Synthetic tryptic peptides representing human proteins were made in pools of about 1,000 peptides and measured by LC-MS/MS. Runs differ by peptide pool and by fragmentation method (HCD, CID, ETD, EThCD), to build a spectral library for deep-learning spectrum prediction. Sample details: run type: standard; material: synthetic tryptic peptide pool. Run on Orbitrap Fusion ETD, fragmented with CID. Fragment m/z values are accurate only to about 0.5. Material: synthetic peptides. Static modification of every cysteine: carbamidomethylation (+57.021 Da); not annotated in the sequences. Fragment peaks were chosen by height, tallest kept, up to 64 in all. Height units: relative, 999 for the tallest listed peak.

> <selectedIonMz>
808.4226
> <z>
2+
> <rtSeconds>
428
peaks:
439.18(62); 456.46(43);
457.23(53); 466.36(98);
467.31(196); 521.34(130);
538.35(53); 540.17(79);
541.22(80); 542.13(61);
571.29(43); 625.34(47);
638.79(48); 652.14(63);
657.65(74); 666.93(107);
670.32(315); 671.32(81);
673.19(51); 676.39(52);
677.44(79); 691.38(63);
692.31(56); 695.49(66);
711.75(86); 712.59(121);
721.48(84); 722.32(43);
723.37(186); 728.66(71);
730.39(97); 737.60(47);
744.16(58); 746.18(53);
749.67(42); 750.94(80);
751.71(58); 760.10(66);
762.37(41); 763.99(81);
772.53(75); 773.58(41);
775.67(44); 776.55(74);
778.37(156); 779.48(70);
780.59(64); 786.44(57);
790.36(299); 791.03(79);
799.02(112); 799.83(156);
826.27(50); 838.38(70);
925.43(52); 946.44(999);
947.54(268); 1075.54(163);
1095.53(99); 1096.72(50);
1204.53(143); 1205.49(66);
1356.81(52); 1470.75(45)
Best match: VALQEEPASGINM(+15.99)IK (confident, 99%)
PTMs: oxidation on M13
Chemical formula: C69H118N18O24S
Calculated mass: 1614.8287 Da
Explained intensity: 48%
Residues whose order the peaks leave open: V1-A2, P7-A8, G10-I11, N12-K15
Peak annotations: 521.34: y4 | 538.35: y10(2+) | 541.22: b5 | 666.93: y12(2+) | 670.32: b6 | 671.32: b6 13C | 691.38: y6 | 723.37: y13(2+) | 778.37: y7 | 779.48: y7 13C | 838.38: b8 | 925.43: b9 | 946.44: y9 | 947.54: y9 13C | 1075.54: y10 | 1095.53: b11 | 1096.72: b11 13C | 1204.53: y11 | 1205.49: y11 13C